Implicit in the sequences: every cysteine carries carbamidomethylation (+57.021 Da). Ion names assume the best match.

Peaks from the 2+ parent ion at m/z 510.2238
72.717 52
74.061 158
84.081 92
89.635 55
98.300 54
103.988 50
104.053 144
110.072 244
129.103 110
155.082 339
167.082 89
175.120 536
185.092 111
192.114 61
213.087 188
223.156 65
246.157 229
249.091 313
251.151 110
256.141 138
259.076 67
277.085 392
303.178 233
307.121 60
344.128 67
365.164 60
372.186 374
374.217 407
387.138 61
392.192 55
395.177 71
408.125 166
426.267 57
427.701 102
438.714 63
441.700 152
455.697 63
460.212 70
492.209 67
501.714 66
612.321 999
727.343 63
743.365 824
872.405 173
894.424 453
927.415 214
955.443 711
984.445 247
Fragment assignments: 175.120 y1 | 303.178 y2 | 374.217 y3 | 256.141 y4++ | 612.321 y5 | 743.365 y6 | 372.186 y6++ | 872.405 y7 | 277.085 b2 | 408.125 b3 | 427.701 y7-H2O++ | 213.087 b2-CH4SO | 259.076 b2-H2O | 344.128 b3-CH4SO | 249.091 a2 | 501.714 precursor-NH3++ | 74.061 Imm-T | 104.053 Imm-M | 110.072 Imm-H
Interpretation: M(+15.99)EMTHAQR [very high, 99%]
Bond coverage: 7 of 7
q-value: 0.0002
Observed mass: 1018.433 Da
Residues the ladder does not order: none

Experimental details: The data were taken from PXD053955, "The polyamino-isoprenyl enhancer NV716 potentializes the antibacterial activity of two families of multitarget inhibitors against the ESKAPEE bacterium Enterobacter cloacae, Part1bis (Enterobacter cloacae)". The sample was prepared from Enterobacter cloacae. Proteins were cut into peptides with trypsin. The measurements were made on Q Exactive Plus. Note that fragments of known charge are reported as if singly charged.